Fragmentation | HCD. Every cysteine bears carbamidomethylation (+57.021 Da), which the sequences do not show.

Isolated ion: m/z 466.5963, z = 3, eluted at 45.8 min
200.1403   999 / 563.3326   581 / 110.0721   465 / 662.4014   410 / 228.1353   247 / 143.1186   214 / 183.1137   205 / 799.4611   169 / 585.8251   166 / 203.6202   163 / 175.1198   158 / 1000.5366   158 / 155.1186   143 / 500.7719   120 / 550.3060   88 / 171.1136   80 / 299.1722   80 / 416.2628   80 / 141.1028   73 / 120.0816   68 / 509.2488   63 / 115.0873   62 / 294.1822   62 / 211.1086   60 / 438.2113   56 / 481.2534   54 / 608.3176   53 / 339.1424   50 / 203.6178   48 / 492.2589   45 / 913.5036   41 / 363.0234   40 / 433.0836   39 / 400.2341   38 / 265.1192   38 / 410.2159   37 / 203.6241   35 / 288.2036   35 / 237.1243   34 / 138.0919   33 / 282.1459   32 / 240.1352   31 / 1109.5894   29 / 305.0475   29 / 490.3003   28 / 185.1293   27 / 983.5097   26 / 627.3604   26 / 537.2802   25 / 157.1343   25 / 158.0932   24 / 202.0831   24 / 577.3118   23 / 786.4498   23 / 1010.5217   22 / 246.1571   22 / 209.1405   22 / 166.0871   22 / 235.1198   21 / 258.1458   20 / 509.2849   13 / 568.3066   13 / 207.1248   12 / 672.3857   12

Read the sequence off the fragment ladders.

The uncharged mass of the precursor at m/z 466.5963 (3+) is 1396.767 Da.

From the C-terminus, the y series, with water plus one proton (19.018) as its origin:
y1 175.1198: +156.1020 = R
y2 288.2036: +113.0838 = L/I
y3 416.2628: +128.0592 = Q
y4 563.3326: +147.0698 = F
y5 662.4014: +99.0688 = V
y6 799.4611: +137.0597 = H
y7 913.5036: +114.0425 = N
y8 1000.5366: +87.0330 = S
Whole peptide (MH+) minus the last y ion: 397.24 = an unresolved gap

b ladder as read from the N-terminus, with a proton (1.007) as the base:
b2 228.1353: +227.1280 = a gap that could be A + R, or L/I + N, or Q + V
b3 299.1722: +71.0369 = A

From b 299.1722, y 1000.5366 and the neutral mass: 99.07 = V

What the steps support is <227.1280>AVSNHVFQLR; they leave the rest open. Each L may be isoleucine.

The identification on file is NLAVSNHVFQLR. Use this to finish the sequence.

227.1280 = NL (calculated 227.127)
Calculated mass 1396.758 Da; observed 1396.767 Da.

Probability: 99%
Matched peaks: imm H at 110.0721; imm F at 120.0816; internal AV-CO at 143.1186; internal LA-CO at 157.1343; y1-NH3+ at 158.0932; internal AV at 171.1136; y1+ at 175.1198; internal LA at 185.1293; a2+ at 200.1403; internal SN at 202.0831; b2-NH3+ at 211.1086; b2+ at 228.1353; internal AVS-H2O at 240.1352; internal AVS at 258.1458; b3-NH3+ at 282.1459; y2+ at 288.2036; b3+ at 299.1722; internal SNH at 339.1424; y6++ at 400.2341; y3+ at 416.2628; internal VSNH at 438.2113; y8-NH3++ at 492.2589; y8++ at 500.7719; y9++ at 550.3060; y4+ at 563.3326; y10-NH3++ at 577.3118; y10++ at 585.8251; y5+ at 662.4014; y6+ at 799.4611; y7+ at 913.5036; y8-NH3+ at 983.5097; y8+ at 1000.5366